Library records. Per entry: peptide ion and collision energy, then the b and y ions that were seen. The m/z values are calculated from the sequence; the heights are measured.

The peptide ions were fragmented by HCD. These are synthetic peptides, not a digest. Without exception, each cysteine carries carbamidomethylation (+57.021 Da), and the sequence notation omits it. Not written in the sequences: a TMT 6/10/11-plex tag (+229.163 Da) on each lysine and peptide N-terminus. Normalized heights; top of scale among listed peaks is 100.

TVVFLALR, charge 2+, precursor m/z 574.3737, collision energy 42
175.119 / 100% <y1>, 676.423 / 78% <b4>, 529.355 / 63% <b3>, 789.507 / 38% <b5>
430.286 / 34% <b2>, 331.218 / 31% <b1>, 860.544 / 25% <b6>, 817.529 / 17% <y7>
619.393 / 13% <y5>, 718.461 / 13% <y6>, 288.203 / 8% <y2>, 472.324 / 8% <y4>
359.240 / 6% <y3>

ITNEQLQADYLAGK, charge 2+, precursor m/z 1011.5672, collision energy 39
433.297 / 100% <y2>, 815.446 / 90% <b5>, 504.334 / 86% <y3>, 343.254 / 82% <b1>
780.482 / 70% <y5>, 687.387 / 68% <b4>, 376.276 / 46% <y1>, 1242.653 / 43% <b9>
928.530 / 40% <b6>, 617.418 / 39% <y4>, 444.302 / 38% <b2>, 558.345 / 35% <b3>
966.546 / 35% <y7>, 895.509 / 29% <y6>, 1056.589 / 29% <b7>, 1094.604 / 22% <y8>
1207.688 / 19% <y9>, 1127.626 / 16% <b8>, 1405.716 / 13% <b10>, 1335.747 / 9% <y10>
1518.800 / 7% <b11>, 1679.880 / 6% <y13>, 1589.837 / 5% <b12>, 1464.790 / 4% <y11>
1578.833 / 4% <y12>

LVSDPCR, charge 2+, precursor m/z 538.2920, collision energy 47
432.202 / 100% <y3>, 175.119 / 45% <y1>, 644.382 / 33% <b4>, 343.254 / 30% <b1>
442.323 / 13% <b2>, 529.355 / 8% <b3>, 335.150 / 5% <y2>, 733.330 / 1% <y6>

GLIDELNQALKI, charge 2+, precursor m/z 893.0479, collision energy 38
628.387 / 100% <b4>, 400.276 / 63% <b2>, 489.360 / 61% <y2>, 757.429 / 54% <b5>
827.501 / 40% <b11(2+)>, 602.444 / 37% <y3>, 513.360 / 35% <b3>, 287.192 / 32% <b1>
870.513 / 30% <b6>, 1112.615 / 30% <b8>, 1183.652 / 26% <b9>, 673.481 / 25% <y4>
984.556 / 24% <b7>, 1157.709 / 24% <y8>, 915.582 / 21% <y6>, 1272.736 / 18% <y9>
1296.736 / 15% <b10>, 1028.667 / 13% <y7>, 801.540 / 12% <y5>, 1385.820 / 7% <y10>

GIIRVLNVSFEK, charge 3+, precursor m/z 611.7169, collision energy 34
739.419 / 100% <y4>, 376.276 / 52% <y1>, 505.318 / 45% <y2>, 498.332 / 34% <b7(2+)>
729.438 / 34% <b11(2+)>, 335.234 / 32% <b4(2+)>, 400.276 / 27% <b2>, 591.382 / 25% <b9(2+)>
513.360 / 23% <b3>, 952.530 / 23% <y6>, 664.916 / 13% <b10(2+)>, 1065.614 / 13% <y7>
547.866 / 11% <b8(2+)>, 1164.683 / 11% <y8>, 253.163 / 10% <y2(2+)>, 287.192 / 10% <b1>
995.656 / 8% <b7>, 717.438 / 7% <y10(2+)>, 1181.757 / 7% <b9>, 1457.868 / 7% <b11>
441.310 / 6% <b6(2+)>, 773.980 / 6% <y11(2+)>, 1094.725 / 6% <b8>, 384.768 / 4% <b5(2+)>
669.461 / 4% <b4>, 881.613 / 4% <b6>, 1328.825 / 4% <b10>, 660.896 / 3% <y9(2+)>
768.529 / 3% <b5>, 1320.784 / 3% <y9>

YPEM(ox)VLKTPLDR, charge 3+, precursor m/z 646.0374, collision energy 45
175.119 / 100% <y1>, 393.234 / 81% <b1>, 500.283 / 38% <y4>, 619.329 / 31% <b3>
601.330 / 13% <y5>, 1071.672 / 8% <y7>, 958.588 / 6% <y6>, 290.146 / 5% <y2>
490.286 / 5% <b2>, 536.340 / 5% <y7(2+)>, 585.874 / 5% <y8(2+)>, 479.798 / 3% <y6(2+)>
766.364 / 3% <b4>, 1170.741 / 3% <y8>, 403.230 / 2% <y3>, 718.915 / 2% <b8(2+)>
1543.872 / 2% <y11>

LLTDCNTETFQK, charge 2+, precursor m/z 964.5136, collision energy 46
343.254 / 100% <b1>, 672.413 / 40% <b4>, 376.276 / 36% <y1>, 456.338 / 36% <b2>
504.334 / 16% <y2>, 557.386 / 12% <b3>, 651.403 / 9% <y3>, 832.444 / 9% <b5>
946.487 / 8% <b6>, 752.450 / 7% <y4>, 1047.534 / 2% <b7>, 1176.577 / 2% <b8>

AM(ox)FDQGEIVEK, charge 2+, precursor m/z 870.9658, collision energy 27
376.276 / 100% <y1>, 710.338 / 92% <b4>, 1031.593 / 82% <y7>, 505.318 / 71% <y2>
301.207 / 56% <b1>, 604.387 / 49% <y3>, 717.471 / 40% <y4>, 903.535 / 35% <y6>
448.243 / 29% <b2>, 1024.461 / 26% <b7>, 647.348 / 21% <y9(2+)>, 595.311 / 17% <b3>
1146.620 / 17% <y8>, 1137.545 / 15% <b8>, 1236.613 / 15% <b9>, 1293.689 / 13% <y9>
846.513 / 9% <y5>, 1440.724 / 8% <y10>, 895.418 / 5% <b6>

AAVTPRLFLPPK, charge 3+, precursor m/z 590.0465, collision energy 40
570.381 / 100% <y3>, 376.276 / 68% <y1>, 473.328 / 67% <y2>, 572.361 / 62% <b4>
413.261 / 42% <b6(2+)>, 471.313 / 33% <b3>, 372.244 / 25% <b2>, 301.207 / 20% <b1>
285.694 / 16% <y3(2+)>, 599.879 / 16% <b9(2+)>, 543.337 / 15% <b8(2+)>, 683.465 / 12% <y4>
734.466 / 10% <y11(2+)>, 472.313 / 9% <y6(2+)>, 598.889 / 9% <y8(2+)>, 1198.751 / 9% <b9>
648.406 / 7% <b10(2+)>, 469.803 / 5% <b7(2+)>, 649.413 / 5% <y9(2+)>, 830.534 / 5% <y5>
1085.667 / 5% <b8>, 237.168 / 4% <y2(2+)>, 698.948 / 4% <y10(2+)>, 943.618 / 4% <y6>
1196.772 / 2% <y8>, 696.932 / 1% <b11(2+)>, 938.598 / 1% <b7>, 1297.819 / 1% <y9>

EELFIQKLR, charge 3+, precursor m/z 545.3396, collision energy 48
488.255 / 100% <b2>, 175.119 / 69% <y1>, 601.339 / 60% <b3>, 359.213 / 43% <b1>
748.408 / 32% <b4>, 288.203 / 11% <y2>, 861.492 / 7% <b5>, 773.519 / 5% <y4>
387.263 / 4% <y4(2+)>, 886.604 / 4% <y5>, 989.551 / 4% <b6>, 1033.672 / 4% <y6>
517.340 / 3% <y6(2+)>, 573.882 / 3% <y7(2+)>, 638.403 / 3% <y8(2+)>, 645.461 / 3% <y3>
323.234 / 2% <y3(2+)>, 443.805 / 2% <y5(2+)>, 673.908 / 1% <b7(2+)>, 1146.756 / 1% <y7>

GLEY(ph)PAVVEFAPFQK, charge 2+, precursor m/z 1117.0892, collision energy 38
748.456 / 100% <y4>, 529.318 / 69% <b3>, 772.348 / 46% <b4>, 376.276 / 40% <y1>
819.493 / 29% <y5>, 400.276 / 23% <b2>, 287.192 / 22% <b1>, 1039.506 / 21% <b7>
940.438 / 19% <b6>, 504.334 / 18% <y2>, 966.561 / 16% <y6>, 1194.672 / 16% <y8>
1461.830 / 15% <y11>, 1095.604 / 13% <y7>, 1138.575 / 10% <b8>, 1485.723 / 9% <b11>
1267.617 / 8% <b9>, 651.403 / 7% <y3>, 1414.686 / 7% <b10>, 869.401 / 4% <b5>

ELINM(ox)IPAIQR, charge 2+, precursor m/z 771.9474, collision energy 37
359.213 / 100% <b1>, 472.297 / 92% <b2>, 584.352 / 72% <y5>, 175.119 / 68% <y1>
699.424 / 68% <b4>, 585.381 / 63% <b3>, 846.459 / 30% <b5>, 959.543 / 27% <b6>
697.436 / 26% <y6>, 958.514 / 12% <y8>, 1368.776 / 9% <b10>, 303.178 / 8% <y2>
416.262 / 7% <y3>, 1071.598 / 7% <y9>, 1184.682 / 7% <y10>, 1127.633 / 6% <b8>
487.299 / 5% <y4>, 1056.596 / 5% <b7>